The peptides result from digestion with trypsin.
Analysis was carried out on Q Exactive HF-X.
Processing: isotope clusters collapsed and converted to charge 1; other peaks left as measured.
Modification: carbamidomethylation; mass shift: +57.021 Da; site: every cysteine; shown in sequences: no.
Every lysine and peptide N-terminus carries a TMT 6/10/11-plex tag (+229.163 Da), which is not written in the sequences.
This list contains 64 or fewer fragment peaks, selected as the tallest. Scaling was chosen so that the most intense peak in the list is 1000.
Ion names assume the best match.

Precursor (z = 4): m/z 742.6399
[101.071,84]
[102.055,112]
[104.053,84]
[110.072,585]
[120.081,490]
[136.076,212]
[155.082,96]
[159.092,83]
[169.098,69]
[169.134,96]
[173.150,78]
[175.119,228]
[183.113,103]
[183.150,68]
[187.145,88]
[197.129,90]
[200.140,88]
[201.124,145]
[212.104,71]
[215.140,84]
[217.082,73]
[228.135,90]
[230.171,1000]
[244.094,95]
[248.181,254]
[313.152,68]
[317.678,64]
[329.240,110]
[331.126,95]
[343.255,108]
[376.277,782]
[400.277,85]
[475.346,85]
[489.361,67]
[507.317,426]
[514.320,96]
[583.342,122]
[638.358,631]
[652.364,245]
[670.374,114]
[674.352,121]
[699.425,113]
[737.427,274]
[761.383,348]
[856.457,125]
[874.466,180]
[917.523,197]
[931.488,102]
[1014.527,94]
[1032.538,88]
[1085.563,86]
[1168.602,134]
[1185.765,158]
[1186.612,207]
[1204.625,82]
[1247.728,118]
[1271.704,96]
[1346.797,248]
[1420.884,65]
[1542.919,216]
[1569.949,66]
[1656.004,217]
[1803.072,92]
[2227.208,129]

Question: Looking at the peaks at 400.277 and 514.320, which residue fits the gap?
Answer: The spacing comes out at 114.043. That corresponds to asparagine (N), residue mass 114.043.

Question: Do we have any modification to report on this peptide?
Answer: None to report.

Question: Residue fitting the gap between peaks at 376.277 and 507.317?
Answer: The interval measures 131.040 and matches methionine (M), residue mass 131.040.

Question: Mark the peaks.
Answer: 230.171 is cleaved tag | 376.277 is y1 | 638.358 is y3 | 507.317 is y2 | 761.383 is b5 | 737.427 is y4 | 1186.612 is b10-H2O | 874.466 is b6 | 856.457 is b6-H2O | 674.352 is b4 | 102.055 is E immonium | 329.240 is b1 | 931.488 is b7 | 514.320 is b3 | 331.126 is int SEN | 1014.527 is b8-H2O | 1032.538 is b8 | 1085.563 is b9-H2O | 400.277 is b2 | 104.053 is M immonium | 1204.625 is b10

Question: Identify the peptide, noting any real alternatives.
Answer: VANCSLGTATIISENLNNEVMMK
Confidence: 0.99
Other possibilities: none found

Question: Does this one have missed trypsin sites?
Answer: Missed cleavages: none.

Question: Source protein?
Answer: Rab11 family-interacting protein 1 (RAB11FIP1, Q6WKZ4), residues 1189 to 1211.

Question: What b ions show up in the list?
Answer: b1, b2, b3, b4, b5, b6, b7, b8 and b10.